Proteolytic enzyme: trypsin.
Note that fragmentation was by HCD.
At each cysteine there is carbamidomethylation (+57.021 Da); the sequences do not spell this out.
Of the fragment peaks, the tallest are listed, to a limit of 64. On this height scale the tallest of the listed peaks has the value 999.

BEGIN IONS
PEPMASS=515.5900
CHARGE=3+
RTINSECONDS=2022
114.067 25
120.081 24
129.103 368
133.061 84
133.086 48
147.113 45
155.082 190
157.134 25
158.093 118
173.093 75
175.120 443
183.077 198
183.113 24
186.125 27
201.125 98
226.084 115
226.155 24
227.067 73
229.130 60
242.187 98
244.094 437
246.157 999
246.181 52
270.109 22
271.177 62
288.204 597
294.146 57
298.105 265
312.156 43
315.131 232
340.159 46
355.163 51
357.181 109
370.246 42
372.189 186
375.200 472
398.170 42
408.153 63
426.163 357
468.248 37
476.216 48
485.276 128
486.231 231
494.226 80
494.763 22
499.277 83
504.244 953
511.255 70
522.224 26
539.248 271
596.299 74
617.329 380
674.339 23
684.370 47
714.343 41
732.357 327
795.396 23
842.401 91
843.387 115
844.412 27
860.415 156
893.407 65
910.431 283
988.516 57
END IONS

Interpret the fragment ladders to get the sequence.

The 3+ precursor at m/z 515.5900 corresponds to a neutral mass of 1543.748 Da.

The y series goes from the C-terminus, and its starting value is water plus a proton (19.018):
y1 175.120: +156.102 = R
y2 246.157: +71.037 = A
y3 375.200: +129.043 = E
y4 504.244: +129.044 = a gap consistent with E
y5 617.329: +113.085 = L/I
y6 732.357: +115.028 = D
y7 860.415: +128.058 = Q
y8 988.516: +128.101 = K
The gap from the last y ion to the whole peptide (MH+) is 556.24, which corresponds to an unread stretch

That gives (556.24 Da)KQDL(129.044 Da)EAR; these steps do not settle the rest. Read L as L or I.

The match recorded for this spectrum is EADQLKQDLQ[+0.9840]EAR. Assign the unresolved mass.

556.24: EADQL, 556.249 by calculation
129.044: Q[+0.9840], 129.043 by calculation
Its calculated mass is 1543.748 Da, and the precursor gives 1543.748.

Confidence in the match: 99%
Matched peaks: 175.120 -> y1 +R | 246.157 -> y2 +A | 375.200 -> y3 +E | 504.244 -> y4 +Q[+0.9840] | 617.329 -> y5 +L | 732.357 -> y6 +D | 860.415 -> y7 +Q | 988.516 -> y8 +K | 494.763 -> y8^2 | 158.093 -> y1-NH3 | 229.130 -> y2-NH3 | 486.231 -> y4-H2O | 714.343 -> y6-H2O | 842.401 -> y7-H2O | 843.387 -> y7-NH3 | 183.077 -> b2-H2O | 298.105 -> b3-H2O | 426.163 -> b4-H2O | 539.248 -> b5-H2O | 910.431 -> b8-H2O | 173.093 -> a2 | 242.187 -> LK internal | 244.094 -> DQ internal | 315.131 -> ADQ internal | 357.181 -> DQL internal | 370.246 -> QLK internal | 372.189 -> KQD internal | 485.276 -> DQLK internal